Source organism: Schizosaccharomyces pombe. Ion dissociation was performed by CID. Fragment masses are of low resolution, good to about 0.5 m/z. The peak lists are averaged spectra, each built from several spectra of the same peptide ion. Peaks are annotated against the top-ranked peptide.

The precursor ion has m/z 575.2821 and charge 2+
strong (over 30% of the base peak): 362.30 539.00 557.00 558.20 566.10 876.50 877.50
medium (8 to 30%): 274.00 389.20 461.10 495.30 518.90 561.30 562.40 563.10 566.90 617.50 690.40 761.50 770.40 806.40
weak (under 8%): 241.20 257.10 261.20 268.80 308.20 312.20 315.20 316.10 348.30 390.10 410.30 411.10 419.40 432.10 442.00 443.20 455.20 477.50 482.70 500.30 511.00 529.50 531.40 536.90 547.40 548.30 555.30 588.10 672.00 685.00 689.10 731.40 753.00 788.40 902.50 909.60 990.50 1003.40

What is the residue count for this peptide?
It has 10 residues.

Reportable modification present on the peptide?
Yes, as follows: carbamidomethylation on C2.

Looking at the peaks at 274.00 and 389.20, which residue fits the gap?
The two peaks differ by 115.20; this matches aspartate (D), residue mass 115.03.

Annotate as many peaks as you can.
y(3) +SQK 362.30, y(5) +TV 562.40, y(6) +Q 690.40, y(7) +A 761.50, y(8) +D 876.50, y(9)^2 +C[+57.0215] 518.90, b(2) +LC[+57.0215] 274.00, b(3) +D 389.20, b(7) 788.40, b(9) +SQ 1003.40, b(7)-18 770.40, precursor-18^2 566.10, b(3) isotope 390.10, y(8) isotope 877.50

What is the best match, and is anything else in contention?
LC[+57.0215]DAQTVSQK (confidence 99%)

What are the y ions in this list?
y3, y5, y6, y7, y8 and y9.